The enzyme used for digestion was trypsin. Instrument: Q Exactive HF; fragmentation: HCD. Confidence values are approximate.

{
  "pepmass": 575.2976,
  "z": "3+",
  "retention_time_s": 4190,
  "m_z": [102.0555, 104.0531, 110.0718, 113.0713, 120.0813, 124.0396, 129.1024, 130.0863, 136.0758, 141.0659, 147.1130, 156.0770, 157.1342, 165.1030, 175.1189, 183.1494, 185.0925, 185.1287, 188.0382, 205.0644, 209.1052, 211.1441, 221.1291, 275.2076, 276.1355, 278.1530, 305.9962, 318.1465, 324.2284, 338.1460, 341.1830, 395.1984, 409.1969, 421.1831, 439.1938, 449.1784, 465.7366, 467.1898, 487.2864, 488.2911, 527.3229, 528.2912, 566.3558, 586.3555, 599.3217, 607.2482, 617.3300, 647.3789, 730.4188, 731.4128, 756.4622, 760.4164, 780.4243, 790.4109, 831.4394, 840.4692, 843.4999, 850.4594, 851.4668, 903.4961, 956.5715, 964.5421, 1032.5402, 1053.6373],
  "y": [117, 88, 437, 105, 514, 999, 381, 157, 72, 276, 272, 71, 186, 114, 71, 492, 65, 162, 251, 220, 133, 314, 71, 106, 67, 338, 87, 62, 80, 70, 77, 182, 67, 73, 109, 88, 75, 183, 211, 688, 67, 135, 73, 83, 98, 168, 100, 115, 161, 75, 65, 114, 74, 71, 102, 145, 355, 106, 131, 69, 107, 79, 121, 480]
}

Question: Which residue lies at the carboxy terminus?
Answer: That is lysine (K).

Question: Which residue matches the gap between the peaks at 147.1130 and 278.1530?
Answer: The interval measures 131.0400 and matches methionine (M), residue mass 131.0405.

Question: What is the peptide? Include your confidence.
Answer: GM[+15.9949]EEAHPILLEPIMK
Confidence: secure, 99%

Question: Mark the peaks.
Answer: 102.06 = immonium E, 104.05 = immonium M, 110.07 = immonium H, 129.10 = y1-H2O, 130.09 = y1-NH3, 141.07 = b2-CH4SO, 147.11 = y1, 205.06 = b2, 278.15 = y2, 324.23 = int PIL, 338.15 = int EAH, 467.19 = int EEAH, 488.29 = y4, 527.32 = y9++, 566.36 = int PILLE, 599.32 = y5-H2O, 607.25 = b6-CH4SO, 617.33 = y5, 730.42 = y6, 760.42 = y13++, 843.50 = y7, 1053.64 = y9

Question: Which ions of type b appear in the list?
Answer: b2.